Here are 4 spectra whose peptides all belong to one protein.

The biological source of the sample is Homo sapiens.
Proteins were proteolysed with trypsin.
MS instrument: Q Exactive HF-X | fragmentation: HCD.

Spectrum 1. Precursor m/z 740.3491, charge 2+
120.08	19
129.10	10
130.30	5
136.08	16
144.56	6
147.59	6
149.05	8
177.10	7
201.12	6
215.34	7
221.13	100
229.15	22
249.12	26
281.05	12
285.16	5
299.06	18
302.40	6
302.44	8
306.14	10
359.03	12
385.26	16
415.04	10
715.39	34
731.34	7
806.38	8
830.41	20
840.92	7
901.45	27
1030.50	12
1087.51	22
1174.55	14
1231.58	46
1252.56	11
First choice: TFGSGEADC[+57.0215]GLRPL
Conf.: 99%
Assigned peaks: 221.13 a2; 1231.58 y12; 715.39 y6; 901.45 y8; 249.12 b2; 229.15 y2; 1087.51 y10; 830.41 y7; 120.08 F immonium; 385.26 y3; 1174.55 y11; 1030.50 y9; 306.14 b3; 731.34 precursor-18^2+

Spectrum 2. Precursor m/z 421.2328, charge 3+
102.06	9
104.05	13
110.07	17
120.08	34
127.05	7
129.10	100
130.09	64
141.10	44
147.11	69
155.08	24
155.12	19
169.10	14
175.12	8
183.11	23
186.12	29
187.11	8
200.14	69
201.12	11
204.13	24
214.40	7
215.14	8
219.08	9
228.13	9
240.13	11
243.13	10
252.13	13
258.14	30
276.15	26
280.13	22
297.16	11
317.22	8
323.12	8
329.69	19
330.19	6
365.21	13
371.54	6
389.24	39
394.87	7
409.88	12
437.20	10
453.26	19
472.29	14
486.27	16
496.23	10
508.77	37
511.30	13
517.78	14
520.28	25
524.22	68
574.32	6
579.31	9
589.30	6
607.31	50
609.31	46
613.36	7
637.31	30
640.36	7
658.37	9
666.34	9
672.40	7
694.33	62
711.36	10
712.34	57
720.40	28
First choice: NIEK[+57.0215]ISMLEK
Conf.: 90%
Assigned peaks: 129.10 y1-18; 200.14 a2; 147.11 y1; 130.09 y1-17; 607.31 y5; 389.24 y3; 508.77 y8-18^2+; 258.14 y2-18; 720.40 y6; 276.15 y2; 520.28 y4; 453.26 y7^2+; 517.78 y8^2+; 104.05 M immonium; 252.13 y4-17^2+; 228.13 b2; 102.06 E immonium; 574.32 y9^2+; 589.30 y5-18

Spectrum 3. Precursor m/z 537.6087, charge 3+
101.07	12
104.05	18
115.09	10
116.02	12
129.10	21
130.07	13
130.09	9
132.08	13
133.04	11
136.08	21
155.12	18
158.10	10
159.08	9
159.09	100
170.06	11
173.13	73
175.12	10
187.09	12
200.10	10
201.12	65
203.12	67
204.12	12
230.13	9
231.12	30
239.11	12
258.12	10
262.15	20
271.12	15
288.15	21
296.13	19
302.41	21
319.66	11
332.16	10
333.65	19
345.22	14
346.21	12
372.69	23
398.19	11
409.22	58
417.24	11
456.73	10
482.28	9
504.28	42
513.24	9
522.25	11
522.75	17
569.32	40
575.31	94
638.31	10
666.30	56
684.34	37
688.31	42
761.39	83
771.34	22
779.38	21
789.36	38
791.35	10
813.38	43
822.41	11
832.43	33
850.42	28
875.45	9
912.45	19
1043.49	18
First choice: THGLPC[+57.0215]LAWASAQAK
Conf.: 99%
Assigned peaks: 159.09 W immonium; 575.31 y6; 761.39 y7; 201.12 y2-17; 409.22 b4; 666.30 b6; 504.28 y5; 832.43 y8; 850.42 b8; 372.69 y7-17^2+; 779.38 b7; 129.10 y1-18; 333.65 b6^2+; 296.13 b3; 346.21 y3; 239.11 b2; 101.07 Q immonium; 417.24 y4; 133.04 C(cam) immonium; 258.12 internal AW; 200.10 internal AQ; 159.08 internal AS; 130.09 y1-17; 230.13 internal AW-28

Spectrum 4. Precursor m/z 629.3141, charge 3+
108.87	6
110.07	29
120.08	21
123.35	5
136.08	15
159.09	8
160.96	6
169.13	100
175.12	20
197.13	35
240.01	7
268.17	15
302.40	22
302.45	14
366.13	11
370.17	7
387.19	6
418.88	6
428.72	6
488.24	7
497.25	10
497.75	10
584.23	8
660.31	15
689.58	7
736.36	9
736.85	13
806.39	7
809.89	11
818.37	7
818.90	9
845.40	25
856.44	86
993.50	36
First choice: PVAFSDYIHPVC[+57.0215]LPDR
Conf.: 99%
Assigned peaks: 169.13 a2; 856.44 y7; 993.50 y8; 197.13 b2; 110.07 H immonium; 845.40 y14^2+; 120.08 F immonium; 175.12 y1; 136.08 Y immonium; 660.31 y5; 268.17 b3; 736.85 y12^2+ M+1; 809.89 y13^2+; 366.13 internal SDY; 497.75 y8^2+ M+1; 497.25 y8^2+; 736.36 y12^2+; 488.24 y8-18^2+; 370.17 y3-17; 387.19 y3; 428.72 y7^2+

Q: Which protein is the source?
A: Prothrombin (F2, P00734).

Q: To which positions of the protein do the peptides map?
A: THGLPCLAWASAQAK (229-243), TFGSGEADCGLRPL (328-341), NIEKISMLEK (437-446), PVAFSDYIHPVCLPDR (471-486).

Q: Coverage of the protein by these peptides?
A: The protein has 622 residues and they cover 55 of them (9%).